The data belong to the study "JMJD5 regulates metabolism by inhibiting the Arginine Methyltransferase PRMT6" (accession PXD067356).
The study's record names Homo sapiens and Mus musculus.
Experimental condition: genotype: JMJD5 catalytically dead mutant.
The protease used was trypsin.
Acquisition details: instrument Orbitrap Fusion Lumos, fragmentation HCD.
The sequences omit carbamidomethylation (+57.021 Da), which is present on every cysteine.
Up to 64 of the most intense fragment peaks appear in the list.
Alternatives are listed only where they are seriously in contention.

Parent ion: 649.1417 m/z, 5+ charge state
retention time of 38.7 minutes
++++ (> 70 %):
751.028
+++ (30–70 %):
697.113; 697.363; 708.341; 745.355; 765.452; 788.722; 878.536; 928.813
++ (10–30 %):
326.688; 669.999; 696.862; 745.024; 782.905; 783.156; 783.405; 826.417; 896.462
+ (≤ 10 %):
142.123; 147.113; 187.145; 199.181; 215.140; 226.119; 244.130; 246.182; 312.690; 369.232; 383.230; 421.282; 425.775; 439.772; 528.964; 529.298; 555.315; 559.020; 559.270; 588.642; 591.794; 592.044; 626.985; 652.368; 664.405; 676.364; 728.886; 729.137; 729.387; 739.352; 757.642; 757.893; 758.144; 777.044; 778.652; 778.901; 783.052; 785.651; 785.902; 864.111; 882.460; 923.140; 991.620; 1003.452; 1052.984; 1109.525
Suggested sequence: LTDKPPLLIQDEDSTRIERVMDNNTTVK
Match probability: 0.99
PTMs: none; Calculated mass: 3240.6660 Da; Precursor error: +1.9 ppm; Share of listed intensity explained: 60%; Cleavages seen: 15 of 27; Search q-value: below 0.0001; Species: Homo sapiens; Measured neutral mass: 3240.672 Da; Stretches of unproven order: L1-T2, D3-K4, T15-D22, N23-T26
Assigned peaks:
147.113 → y1
187.145 → a2
215.140 → b2
244.130 → int DK
246.182 → y2
326.688 → b6++
383.230 → b7++
421.282 → int PPLL
439.772 → b8++
555.315 → b5
588.642 → y15+++
626.985 → y16+++
652.368 → b6
669.999 → y17+++
676.364 → y6
708.341 → y18+++
751.028 → y19+++
765.452 → b7
783.405 → b14++
788.722 → y20+++
826.417 → y21+++
864.111 → y22+++
878.536 → b8
882.460 → y15++
896.462 → y23+++
928.813 → y24+++
991.620 → b9